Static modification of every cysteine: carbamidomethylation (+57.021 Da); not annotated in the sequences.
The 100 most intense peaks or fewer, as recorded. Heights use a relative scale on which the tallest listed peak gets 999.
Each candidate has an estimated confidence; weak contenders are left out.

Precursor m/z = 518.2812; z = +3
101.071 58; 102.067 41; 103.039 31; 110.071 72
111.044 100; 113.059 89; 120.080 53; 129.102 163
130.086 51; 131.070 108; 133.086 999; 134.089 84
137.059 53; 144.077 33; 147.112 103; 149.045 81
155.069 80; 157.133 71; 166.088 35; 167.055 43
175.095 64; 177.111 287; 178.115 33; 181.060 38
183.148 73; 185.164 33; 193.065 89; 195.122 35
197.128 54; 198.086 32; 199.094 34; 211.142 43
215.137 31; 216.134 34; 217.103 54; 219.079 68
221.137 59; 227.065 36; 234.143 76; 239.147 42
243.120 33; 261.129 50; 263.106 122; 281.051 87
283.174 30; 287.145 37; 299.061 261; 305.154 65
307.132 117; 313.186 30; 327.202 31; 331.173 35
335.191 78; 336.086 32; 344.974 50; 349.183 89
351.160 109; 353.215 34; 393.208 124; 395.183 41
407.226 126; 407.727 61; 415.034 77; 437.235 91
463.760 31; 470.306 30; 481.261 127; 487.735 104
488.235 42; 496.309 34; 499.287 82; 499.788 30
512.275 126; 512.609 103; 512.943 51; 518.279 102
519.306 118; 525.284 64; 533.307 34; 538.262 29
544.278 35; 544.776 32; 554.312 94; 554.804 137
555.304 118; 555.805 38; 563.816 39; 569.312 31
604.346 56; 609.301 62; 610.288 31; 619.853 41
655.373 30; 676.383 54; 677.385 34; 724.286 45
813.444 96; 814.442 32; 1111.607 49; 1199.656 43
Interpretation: QDALQALHDLITSK (prob. 99%)
Calculated monoisotopic mass: 1551.8257 Da; Precursor error: -2.5 ppm; Intensity explained: 32%; Cleavages seen: 9 of 13; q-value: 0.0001; Neutral mass: 1551.822 Da
Annotated peaks:
m/z 101.071: a1
m/z 110.071: immonium H
m/z 129.102: y1-H2O
m/z 130.086: y1-NH3
m/z 147.112: y1
m/z 216.134: y2-H2O
m/z 227.065: b2-NH3
m/z 234.143: y2
m/z 313.186: internal ALQ
m/z 335.191: y3
m/z 407.226: y7++
m/z 407.727: y7++ isotope
m/z 463.760: y8++
m/z 487.735: b9-H2O++
m/z 488.235: b9-H2O++ isotope
m/z 499.287: y9++
m/z 499.788: y9++ isotope
m/z 512.275: precursor-H2O+++
m/z 512.609: precursor-H2O+++ isotope
m/z 512.943: precursor-H2O+++ 2nd isotope
m/z 518.279: precursor+++
m/z 538.262: b5-H2O
m/z 544.278: b10-H2O++
m/z 544.776: b10-H2O++ isotope
m/z 554.312: y10-H2O++
m/z 554.804: y10-NH3++
m/z 555.304: y10-NH3++ isotope
m/z 555.805: y10-NH3++ 2nd isotope
m/z 609.301: b6-H2O
m/z 610.288: b6-NH3
m/z 619.853: y11++
m/z 655.373: y12++
m/z 676.383: y6
m/z 677.385: y6 isotope
m/z 813.444: y7
m/z 814.442: y7 isotope

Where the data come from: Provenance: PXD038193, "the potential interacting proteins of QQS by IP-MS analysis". The analysed material came from Arabidopsis thaliana. Recorded for this sample: material: anthers; time: flower stage 12-15; genotype: QQS overexpression (35S:QQS-GFP); extract: anti-GFP immunoprecipitation. Proteolysis: trypsin. The measurements used LTQ as the mass spectrometer and HCD for fragmentation.